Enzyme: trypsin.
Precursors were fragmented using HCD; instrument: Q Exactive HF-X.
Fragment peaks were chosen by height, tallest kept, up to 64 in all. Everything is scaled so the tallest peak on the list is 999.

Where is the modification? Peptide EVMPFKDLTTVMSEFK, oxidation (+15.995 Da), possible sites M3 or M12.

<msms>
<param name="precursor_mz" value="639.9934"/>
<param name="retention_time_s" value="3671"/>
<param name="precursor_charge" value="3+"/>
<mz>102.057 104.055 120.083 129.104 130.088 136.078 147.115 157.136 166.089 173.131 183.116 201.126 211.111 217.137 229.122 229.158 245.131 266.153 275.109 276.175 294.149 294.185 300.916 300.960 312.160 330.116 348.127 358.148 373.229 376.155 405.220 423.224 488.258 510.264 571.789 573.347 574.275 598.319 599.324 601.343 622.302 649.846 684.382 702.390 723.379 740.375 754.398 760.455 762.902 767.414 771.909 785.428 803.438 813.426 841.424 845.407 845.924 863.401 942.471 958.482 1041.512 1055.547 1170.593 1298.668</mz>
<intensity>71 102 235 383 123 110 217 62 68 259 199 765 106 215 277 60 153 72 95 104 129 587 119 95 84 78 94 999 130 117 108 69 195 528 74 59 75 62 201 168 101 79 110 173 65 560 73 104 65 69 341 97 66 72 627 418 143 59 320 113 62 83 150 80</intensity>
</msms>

What is seen for y6 at 740.375, y13++ at 771.909 and y7 at 841.424 fits M3 and does not fit M12. Localized to M3: EVM[+15.9949]PFKDLTTVMSEFK.

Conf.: 0.99
Fragment assignments: b3-H2O 358.15, a2 201.13, y7 841.42, y2 294.19, y6 740.38, y4 510.26, b7-H2O 845.41, y1-H2O 129.10, y13++ 771.91, y8 942.47, b2 229.12, imm(F) 120.08, y1 147.12, int PF-CO 217.14, int PFKD 488.26, int PFKDLT 702.39, int PFKDL 601.34, int PF 245.13, y10 1170.59, int PFK 373.23, y1-NH3 130.09, b3 376.16, b8-H2O 958.48, b6-CH4SO 684.38, y3-H2O 405.22, b2-H2O 211.11, y2-H2O 276.18, imm(M) 104.06, int MSE 348.13, b3-CH4SO 312.16, y9 1055.55, y11 1298.67, y11++ 649.85, int MSE-H2O 330.12, a1 102.06, y3 423.22, y13-H2O++ 762.90, y12++ 723.38, b7 863.40